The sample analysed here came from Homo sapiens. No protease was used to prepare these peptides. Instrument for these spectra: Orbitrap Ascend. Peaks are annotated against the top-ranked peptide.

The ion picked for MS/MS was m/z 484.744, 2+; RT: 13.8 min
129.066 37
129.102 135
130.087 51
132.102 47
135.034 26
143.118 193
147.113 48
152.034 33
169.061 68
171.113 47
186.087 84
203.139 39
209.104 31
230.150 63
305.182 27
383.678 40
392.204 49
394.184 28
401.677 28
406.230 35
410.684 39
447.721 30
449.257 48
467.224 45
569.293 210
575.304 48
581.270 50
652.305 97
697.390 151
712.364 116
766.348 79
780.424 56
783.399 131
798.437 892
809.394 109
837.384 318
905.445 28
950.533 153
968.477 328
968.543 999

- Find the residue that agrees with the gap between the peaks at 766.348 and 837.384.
  Gap 71.036: alanine (A), residue mass 71.037.

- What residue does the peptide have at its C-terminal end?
  L/I, that is, leucine or isoleucine.

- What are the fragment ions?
  y1 +L 132.102 | y2 +A 203.139 | y5 +KDE 575.304 | y6 +H 712.364 | y7 +A 783.399 | y7++ 392.204 | b2 +GQ 186.087 | b4 +AH 394.184 | b7 +KDE 766.348 | b7++ 383.678 | b8 +A 837.384 | y8-NH3++ 447.721 | b2-NH3 169.061 | b8-NH3++ 410.684 | a8 809.394 | parent 968.477

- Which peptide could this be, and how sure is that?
  GQAHKDEAL (0.99)
Looks chimeric with: AVTKYTSAK, 2+, precursor 484.78. Ions: y1 147.113 | b2 171.113 | y3 305.182 | y4 406.230 | y5 569.293 | y6 697.390 | y7 798.437